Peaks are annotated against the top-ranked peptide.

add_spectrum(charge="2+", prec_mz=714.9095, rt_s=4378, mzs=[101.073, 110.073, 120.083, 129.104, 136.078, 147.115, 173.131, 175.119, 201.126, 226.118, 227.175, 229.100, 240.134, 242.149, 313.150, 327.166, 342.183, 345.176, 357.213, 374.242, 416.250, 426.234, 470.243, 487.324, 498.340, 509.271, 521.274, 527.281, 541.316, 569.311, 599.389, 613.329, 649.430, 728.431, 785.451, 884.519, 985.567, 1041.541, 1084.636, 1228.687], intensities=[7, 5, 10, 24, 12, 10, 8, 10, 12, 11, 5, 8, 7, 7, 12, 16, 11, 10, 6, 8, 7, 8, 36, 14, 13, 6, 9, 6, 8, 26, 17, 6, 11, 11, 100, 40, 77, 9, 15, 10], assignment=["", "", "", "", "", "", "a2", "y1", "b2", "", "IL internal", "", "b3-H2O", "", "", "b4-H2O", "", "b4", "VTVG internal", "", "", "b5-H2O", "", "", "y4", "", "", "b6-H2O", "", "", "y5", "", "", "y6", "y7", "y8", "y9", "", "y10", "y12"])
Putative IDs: {"LSGSVTVGETPILR": "almost certain, 99%"}
Elemental formula: C62H109N17O21
Monoisotopic mass: 1427.7984 Da
Error: +4.2 ppm
Explained intensity: 59%
Bonds covered: 9 of 13
Source protein: PTS system glucose-specific EIIA component (VC_0964, Q9KTD8)
Organism: Vibrio cholerae

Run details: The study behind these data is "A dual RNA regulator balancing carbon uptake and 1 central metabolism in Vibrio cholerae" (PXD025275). Source organism: Vibrio cholerae O1 biovar El Tor str. N16961. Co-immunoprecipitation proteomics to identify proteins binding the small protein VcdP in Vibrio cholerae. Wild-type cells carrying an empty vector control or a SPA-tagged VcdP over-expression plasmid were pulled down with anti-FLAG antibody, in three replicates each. The enzyme used for digestion was trypsin. These are HCD spectra acquired on Q Exactive Plus.